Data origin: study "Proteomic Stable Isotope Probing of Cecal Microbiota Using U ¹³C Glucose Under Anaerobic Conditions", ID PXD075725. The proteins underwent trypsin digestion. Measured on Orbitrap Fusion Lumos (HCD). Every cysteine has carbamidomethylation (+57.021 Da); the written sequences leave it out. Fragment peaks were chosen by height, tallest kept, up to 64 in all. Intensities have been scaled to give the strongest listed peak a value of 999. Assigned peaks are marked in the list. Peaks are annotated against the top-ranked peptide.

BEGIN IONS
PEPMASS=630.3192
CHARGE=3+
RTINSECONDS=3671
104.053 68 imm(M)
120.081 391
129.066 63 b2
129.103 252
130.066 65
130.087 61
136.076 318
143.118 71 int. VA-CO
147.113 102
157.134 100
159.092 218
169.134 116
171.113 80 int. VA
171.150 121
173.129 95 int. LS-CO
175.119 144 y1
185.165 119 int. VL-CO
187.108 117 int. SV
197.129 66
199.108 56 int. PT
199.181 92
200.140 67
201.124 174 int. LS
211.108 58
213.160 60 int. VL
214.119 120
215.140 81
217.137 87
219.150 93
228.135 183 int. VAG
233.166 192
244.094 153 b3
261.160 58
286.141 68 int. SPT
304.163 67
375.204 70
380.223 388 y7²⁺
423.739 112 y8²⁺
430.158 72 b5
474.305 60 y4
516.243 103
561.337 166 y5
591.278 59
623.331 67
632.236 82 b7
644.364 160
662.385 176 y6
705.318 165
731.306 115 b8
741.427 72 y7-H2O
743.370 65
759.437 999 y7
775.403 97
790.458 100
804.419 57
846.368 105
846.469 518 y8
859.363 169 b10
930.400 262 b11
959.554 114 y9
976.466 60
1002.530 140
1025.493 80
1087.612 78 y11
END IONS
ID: AGDADAMVAGALSPTSSVLR
Posterior probability: 0.99
Chemical formula: C78H133N23O29S
Monoisotopic mass: 1887.9360 Da
Precursor mass error: -0.1 ppm
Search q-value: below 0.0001
Measured neutral mass: 1887.936 Da